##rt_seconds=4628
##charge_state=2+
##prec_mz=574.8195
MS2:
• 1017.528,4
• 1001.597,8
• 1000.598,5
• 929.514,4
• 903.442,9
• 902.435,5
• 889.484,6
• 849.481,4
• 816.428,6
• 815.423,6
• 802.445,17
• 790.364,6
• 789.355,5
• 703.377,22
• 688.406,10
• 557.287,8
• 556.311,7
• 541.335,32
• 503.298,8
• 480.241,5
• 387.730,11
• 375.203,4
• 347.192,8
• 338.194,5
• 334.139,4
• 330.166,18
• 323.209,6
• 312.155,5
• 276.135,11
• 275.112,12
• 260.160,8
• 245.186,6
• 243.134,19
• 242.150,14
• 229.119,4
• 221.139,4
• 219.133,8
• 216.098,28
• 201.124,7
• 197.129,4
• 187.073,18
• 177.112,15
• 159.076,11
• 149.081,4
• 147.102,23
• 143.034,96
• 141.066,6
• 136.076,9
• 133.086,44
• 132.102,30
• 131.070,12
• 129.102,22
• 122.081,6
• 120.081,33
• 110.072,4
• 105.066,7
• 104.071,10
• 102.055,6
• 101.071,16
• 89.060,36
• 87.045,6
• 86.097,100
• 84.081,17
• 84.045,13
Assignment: GEIKQFVSQL, 99%
Modifications: none; Formula: C52H85N13O16; Calculated mass: 1147.6237 Da; Cleavages seen: 7 of 9; Residues whose order the peaks leave open: G1-E2, K4-Q5
Annotation: {"86.097": "immonium L/I", "120.081": "immonium F", "132.102": "y1", "703.377": "b6", "243.134": "y2-17", "330.166": "y3-17", "187.073": "b2", "802.445": "b7", "84.081": "immonium K-17", "101.071": "immonium Q", "242.150": "y2-18", "84.045": "immonium E-18", "159.076": "a2", "260.160": "y2", "347.192": "y3", "503.298": "KQFV internal", "556.311": "b5", "102.055": "immonium E", "889.484": "b8", "375.203": "QFV internal", "849.481": "y7", "1017.528": "b9"}

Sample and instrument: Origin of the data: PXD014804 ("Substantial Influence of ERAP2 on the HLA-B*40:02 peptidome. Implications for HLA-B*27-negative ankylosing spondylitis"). The analysed material came from Homo sapiens. Sample details: strain: HMy2.C1R transfected with HLA-B*40:02; material: B lymphoblastoid cells; extract: HLA class I-bound peptides (W6/32 immunoaffinity, acid elution). The spectra come from peptides that were not subjected to protease digestion. Instrument and fragmentation method: Q Exactive, HCD.